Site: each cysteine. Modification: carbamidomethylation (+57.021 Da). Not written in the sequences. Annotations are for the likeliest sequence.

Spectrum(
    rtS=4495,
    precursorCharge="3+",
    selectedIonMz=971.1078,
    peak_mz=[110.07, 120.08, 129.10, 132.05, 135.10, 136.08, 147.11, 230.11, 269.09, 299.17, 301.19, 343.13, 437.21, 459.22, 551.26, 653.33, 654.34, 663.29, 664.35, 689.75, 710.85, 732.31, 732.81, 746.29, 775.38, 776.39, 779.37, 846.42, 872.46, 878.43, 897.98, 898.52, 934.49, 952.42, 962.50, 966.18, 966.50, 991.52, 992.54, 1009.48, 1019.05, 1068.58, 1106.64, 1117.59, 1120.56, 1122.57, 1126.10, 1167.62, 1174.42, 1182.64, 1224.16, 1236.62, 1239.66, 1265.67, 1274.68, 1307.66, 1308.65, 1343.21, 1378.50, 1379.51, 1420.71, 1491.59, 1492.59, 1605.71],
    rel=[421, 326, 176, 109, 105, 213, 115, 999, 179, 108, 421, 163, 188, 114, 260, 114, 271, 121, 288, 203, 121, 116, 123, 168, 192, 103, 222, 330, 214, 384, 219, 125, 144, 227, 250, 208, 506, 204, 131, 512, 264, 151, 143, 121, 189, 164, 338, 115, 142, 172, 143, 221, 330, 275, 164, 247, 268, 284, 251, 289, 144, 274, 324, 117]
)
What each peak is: [(120.08, "F immonium"), (129.10, "y1-H2O"), (136.08, "Y immonium"), (147.11, "y1"), (299.17, "y6-H2O^2"), (301.19, "y3"), (689.75, "b11^2"), (746.29, "b12^2"), (775.38, "y7"), (846.42, "y8"), (1009.48, "y9"), (1122.57, "y10"), (1174.42, "b9"), (1236.62, "y11"), (1307.66, "y12"), (1378.50, "b11"), (1379.51, "b11+i"), (1420.71, "y13"), (1491.59, "b12"), (1492.59, "b12+i")]
Suggested sequence: YSDRFDDCDFGLLANLYACEGKPGK
Match probability: 90%
Modifications: only the fixed ones | Cleavages seen: 11 of 24 | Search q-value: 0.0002 | Species: Danio rerio | Measured neutral mass: 2910.302 Da

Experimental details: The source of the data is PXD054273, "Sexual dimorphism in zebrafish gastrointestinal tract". The sample analysed here came from Danio rerio. Experimental condition: material: gastrointestinal tract. Proteolytic enzyme: trypsin. Fragmentation: HCD; instrument: Q Exactive HF.